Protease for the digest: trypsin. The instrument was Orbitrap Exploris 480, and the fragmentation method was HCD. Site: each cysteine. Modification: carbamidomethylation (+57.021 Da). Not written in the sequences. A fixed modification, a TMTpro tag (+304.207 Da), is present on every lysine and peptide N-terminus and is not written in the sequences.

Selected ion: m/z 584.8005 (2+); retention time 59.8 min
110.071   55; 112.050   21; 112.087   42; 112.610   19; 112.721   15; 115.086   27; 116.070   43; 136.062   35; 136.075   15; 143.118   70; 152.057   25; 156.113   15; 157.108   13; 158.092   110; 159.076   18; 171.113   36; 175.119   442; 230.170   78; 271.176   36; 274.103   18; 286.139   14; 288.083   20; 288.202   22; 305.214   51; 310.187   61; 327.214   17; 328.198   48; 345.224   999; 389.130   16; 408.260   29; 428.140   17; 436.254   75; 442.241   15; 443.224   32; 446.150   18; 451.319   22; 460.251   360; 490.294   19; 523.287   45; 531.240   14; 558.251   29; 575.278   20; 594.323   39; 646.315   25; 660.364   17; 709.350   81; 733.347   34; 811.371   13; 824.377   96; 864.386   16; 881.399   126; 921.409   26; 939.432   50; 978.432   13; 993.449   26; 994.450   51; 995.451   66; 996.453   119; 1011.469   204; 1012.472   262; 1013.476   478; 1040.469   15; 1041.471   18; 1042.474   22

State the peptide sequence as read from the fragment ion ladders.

Precursor m/z 584.8005 at 2+ works out to 1167.586 Da neutral mass.

y-ion ladder, read starting at the C-terminus, from H2O plus a proton (19.018):
y1 175.119: +156.101 = R
y2 288.202: +113.083 = L/I
y3 345.224: +57.022 = G
y4 460.251: +115.027 = D
y5 575.278: +115.027 = D
y6 646.315: +71.037 = A
y7 733.347: +87.032 = S
From the last y ion up to MH+: 435.25 = M with the terminal +304.21

The b ions, taken from the N-terminus, build up from a proton (1.007):
b1 436.254: +435.247 = M with the terminal +304.21
b2 523.287: +87.033 = S
b3 594.323: +71.036 = A
b4 709.350: +115.027 = D
b5 824.377: +115.027 = D
b6 881.399: +57.022 = G
The whole peptide (MH+ - H2O) lies 269.18 above the last b ion, matching a gap (could be L/I + R, in either order)

The sequence assigned to this spectrum is MSADDGIR, and its computed mass is 1167.588 Da. Caveat: nothing in these steps tells L from I.

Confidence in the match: 0.99
Fragment assignments: R-17 immonium (112.087), internal-GI-28 (143.118), y1-18 (157.108), y1-17 (158.092), internal-SA (159.076), internal-GI (171.113), y1 (175.119), y2-17 (271.176), internal-SAD (274.103), internal-DGI (286.139), internal-DDG (288.083), y2 (288.202), cleaved tag (305.214), y3-18 (327.214), y3-17 (328.198), y3 (345.224), internal-SADD (389.130), a1 (408.260), b1 (436.254), y4-18 (442.241), y4-17 (443.224), y4 (460.251), b2 (523.287), y5-17 (558.251), y5 (575.278), b3 (594.323), y6 (646.315), b4 (709.350), y7 (733.347), b5 (824.377), b6 (881.399)